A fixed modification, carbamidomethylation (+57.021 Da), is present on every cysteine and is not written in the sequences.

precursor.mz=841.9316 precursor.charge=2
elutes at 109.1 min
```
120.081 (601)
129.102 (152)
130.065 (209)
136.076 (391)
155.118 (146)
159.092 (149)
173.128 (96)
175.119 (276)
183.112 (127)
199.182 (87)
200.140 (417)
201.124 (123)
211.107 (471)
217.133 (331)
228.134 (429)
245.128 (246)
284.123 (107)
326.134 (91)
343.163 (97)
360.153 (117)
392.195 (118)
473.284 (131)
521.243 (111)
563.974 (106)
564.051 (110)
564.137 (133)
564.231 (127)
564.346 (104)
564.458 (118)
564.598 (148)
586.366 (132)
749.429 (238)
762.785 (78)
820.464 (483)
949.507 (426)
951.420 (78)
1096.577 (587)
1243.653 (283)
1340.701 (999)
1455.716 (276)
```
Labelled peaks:
175.119,y1 +R
473.284,y4 +NAL
586.366,y5 +L
749.429,y6 +Y
820.464,y7 +A
949.507,y8 +E
1096.577,y9 +F
1243.653,y10 +F
1340.701,y11 +P
1455.716,y12 +D
228.134,b2 +NL
343.163,b3 +D
211.107,b2-NH3
326.134,b3-NH3
200.140,a2
217.133,int. PF-CO
245.128,int. PF
360.153,int. DPF
392.195,int. PFF
120.081,Imm-F
136.076,Imm-Y
Candidate: NLDPFFEAYLNALR - very strong
Mods: none
Error: +1.3 ppm
Explained intensity: 76%
Bond coverage: 10 of 13
Observed mass: 1681.849 Da

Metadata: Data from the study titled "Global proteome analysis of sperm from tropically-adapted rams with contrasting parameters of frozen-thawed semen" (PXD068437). The analysed material came from Ovis aries. Conditions of this sample: strain: hair sheep. Proteins were digested with trypsin. Spectrometer: Q Exactive Plus.